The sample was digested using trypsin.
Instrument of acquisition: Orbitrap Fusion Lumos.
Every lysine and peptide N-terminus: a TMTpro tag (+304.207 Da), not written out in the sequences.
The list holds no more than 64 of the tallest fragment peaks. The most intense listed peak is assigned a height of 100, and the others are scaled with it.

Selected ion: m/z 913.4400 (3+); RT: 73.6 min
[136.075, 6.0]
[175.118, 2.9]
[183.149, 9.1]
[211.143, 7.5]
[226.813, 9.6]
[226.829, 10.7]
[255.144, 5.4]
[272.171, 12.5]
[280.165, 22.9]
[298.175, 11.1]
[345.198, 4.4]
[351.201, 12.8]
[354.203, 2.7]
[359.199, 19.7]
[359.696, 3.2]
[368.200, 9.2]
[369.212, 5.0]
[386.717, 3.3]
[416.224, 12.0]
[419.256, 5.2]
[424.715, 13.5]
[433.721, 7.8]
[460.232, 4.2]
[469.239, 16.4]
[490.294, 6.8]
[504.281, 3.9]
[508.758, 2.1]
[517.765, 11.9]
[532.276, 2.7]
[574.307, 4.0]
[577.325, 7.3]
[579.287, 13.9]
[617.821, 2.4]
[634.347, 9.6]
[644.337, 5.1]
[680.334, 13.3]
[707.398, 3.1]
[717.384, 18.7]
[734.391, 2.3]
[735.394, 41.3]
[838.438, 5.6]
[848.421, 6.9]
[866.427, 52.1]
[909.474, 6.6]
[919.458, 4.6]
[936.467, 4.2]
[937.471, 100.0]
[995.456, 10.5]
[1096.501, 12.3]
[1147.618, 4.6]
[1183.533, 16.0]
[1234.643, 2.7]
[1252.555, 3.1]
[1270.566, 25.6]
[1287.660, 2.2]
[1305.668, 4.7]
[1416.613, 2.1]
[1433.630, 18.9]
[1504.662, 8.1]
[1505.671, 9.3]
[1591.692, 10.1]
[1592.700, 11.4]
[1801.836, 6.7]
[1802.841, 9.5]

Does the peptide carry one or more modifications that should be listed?
None.

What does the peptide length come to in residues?
Residues: 23.

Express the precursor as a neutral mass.
2737.298 Da; that is (m/z − 1.00728) times 3.

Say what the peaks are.
175.118  y1
272.171  y2
359.199  y3
416.224  y4
579.287  y5
680.334  y6
995.456  y8
1096.501  y9
1183.533  y10
1270.566  y11
1433.630  y12
1504.662  y13
1591.692  y14
1801.836  y16
419.256  b1
490.294  b2
577.325  b3
634.347  b4
735.394  b5
866.427  b6
937.471  b7
1234.643  b10
1305.668  b11
255.144  y2-NH3
1252.555  y11-H2O
1416.613  y12-NH3
717.384  b5-H2O
848.421  b6-H2O
919.458  b7-H2O
1287.660  b11-H2O
707.398  a5
838.438  a6
909.474  a7
183.149  internal PL-CO
211.143  internal PL
280.165  internal PLS-H2O
298.175  internal PLS
369.212  internal APLS
532.276  internal PLSAY
136.075  imm. Y
1505.671  y13 isotope
1592.700  y14 isotope
1802.841  y16 isotope

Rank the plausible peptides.
  NASGTMAPLSAYSSTEWTYGSPR 99%

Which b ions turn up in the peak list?
b1, b2, b3, b4, b5, b6, b7, b10 and b11.

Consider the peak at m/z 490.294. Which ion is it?
The peak at m/z 490.294 is assigned to b2, which represents the first 2 residues (NA), charge 1+.

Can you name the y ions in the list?
y1, y2, y3, y4, y5, y6, y8, y9, y10, y11, y12, y13, y14 and y16.